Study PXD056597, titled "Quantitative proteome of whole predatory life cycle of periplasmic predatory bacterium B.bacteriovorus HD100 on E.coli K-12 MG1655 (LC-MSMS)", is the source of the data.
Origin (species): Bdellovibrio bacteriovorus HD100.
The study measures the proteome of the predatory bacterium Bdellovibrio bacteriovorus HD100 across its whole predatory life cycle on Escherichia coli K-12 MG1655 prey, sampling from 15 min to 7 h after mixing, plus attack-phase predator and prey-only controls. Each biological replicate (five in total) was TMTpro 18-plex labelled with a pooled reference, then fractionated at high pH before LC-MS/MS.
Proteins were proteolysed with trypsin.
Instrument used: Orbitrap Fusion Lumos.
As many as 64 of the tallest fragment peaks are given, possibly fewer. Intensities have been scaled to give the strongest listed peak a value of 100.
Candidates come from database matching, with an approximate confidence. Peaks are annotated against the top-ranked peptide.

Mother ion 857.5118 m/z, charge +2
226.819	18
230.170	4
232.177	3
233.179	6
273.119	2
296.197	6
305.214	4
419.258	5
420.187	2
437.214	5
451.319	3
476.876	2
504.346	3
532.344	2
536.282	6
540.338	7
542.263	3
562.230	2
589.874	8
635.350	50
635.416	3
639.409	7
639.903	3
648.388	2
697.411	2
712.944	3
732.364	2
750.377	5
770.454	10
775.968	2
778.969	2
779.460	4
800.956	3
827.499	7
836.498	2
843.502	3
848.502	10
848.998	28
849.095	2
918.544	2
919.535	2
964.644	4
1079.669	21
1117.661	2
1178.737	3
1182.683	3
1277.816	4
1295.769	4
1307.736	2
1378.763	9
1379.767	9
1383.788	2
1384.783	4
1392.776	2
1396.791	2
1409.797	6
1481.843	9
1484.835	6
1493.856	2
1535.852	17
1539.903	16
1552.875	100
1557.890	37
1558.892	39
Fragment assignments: y3 +FDR = 437.214; y4 +V = 536.282; y5 +V = 635.350; y6 +D = 750.377; y7 +K[TMTpro] = 1182.683; y8 +I = 1295.769; y8++ = 648.388; b1 +[TMTpro]-N = 419.258; b2 +I = 532.344; b3 +K[TMTpro] = 964.644; b4 +D = 1079.669; b4++ = 540.338; b5 +V = 1178.737; b5++ = 589.874; b6 +V = 1277.816; b6++ = 639.409; b7++ +F = 712.944; b8 +D = 1539.903; b8++ = 770.454; y2-NH3 = 273.119; y3-NH3 = 420.187; y6-H2O = 732.364; a2 = 504.346; precursor-H2O++ = 848.502; precursor-NH3++ = 848.998; whole tag = 305.214
Proposed peptide: [TMTpro]-NIK[TMTpro]DVVFDR
Estimated confidence: 99%
Chemical formula: C65[13C]14H130N16[15N]4O21
Error: +1.2 ppm
Taxon: Bdellovibrio bacteriovorus
Precursor neutral mass: 1713.009 Da
Order not fixed by the main ion series: none